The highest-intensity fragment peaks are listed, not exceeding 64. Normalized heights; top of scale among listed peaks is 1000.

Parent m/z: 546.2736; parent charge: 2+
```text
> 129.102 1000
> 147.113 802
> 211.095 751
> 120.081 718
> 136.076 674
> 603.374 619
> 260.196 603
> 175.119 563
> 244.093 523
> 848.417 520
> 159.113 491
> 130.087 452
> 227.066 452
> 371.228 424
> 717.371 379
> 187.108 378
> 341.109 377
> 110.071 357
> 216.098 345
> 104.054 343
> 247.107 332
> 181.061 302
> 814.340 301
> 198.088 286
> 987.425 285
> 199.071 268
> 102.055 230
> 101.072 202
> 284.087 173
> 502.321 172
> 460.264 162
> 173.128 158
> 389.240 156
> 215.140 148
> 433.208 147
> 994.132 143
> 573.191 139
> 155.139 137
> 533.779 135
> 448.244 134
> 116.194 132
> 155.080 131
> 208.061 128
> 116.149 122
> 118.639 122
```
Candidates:
  QDGGMTLELK (confidence 99%)
Formula: C45H78N12O17S | Calculated monoisotopic mass: 1090.5329 Da | Share of listed intensity explained: 47% | Bond coverage: 6 of 9 | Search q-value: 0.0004 | From protein: Coenzyme A biosynthesis bifunctional protein CoaBC (coaBC, O35033) | Residues: 295-304 | Protein's organism: Bacillus subtilis | Precursor neutral mass: 1090.533 Da
Identified fragments:
| m/z | ion |
|---|---|
| 101.07 | a1 |
| 102.06 | E immonium |
| 104.05 | M immonium |
| 129.10 | y1-H2O |
| 130.09 | y1-NH3 |
| 147.11 | y1 |
| 216.10 | a2 |
| 227.07 | b2-NH3 |
| 244.09 | b2 |
| 260.20 | y2 |
| 284.09 | b3-NH3 |
| 341.11 | b4-NH3 |
| 371.23 | y3-H2O |
| 389.24 | y3 |
| 502.32 | y4 |
| 573.19 | b6-NH3 |
| 603.37 | y5 |
| 814.34 | b8-H2O |

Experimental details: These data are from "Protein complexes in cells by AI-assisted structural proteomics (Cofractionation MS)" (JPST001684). Sample: Bacillus subtilis subsp. subtilis str. 168. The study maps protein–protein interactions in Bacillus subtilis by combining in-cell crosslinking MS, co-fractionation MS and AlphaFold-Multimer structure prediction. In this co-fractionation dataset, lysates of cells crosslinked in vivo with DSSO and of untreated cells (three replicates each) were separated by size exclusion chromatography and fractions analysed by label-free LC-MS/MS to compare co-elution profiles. The sample: strain: 168. Digestion enzyme: trypsin. Instrument of acquisition: Q Exactive.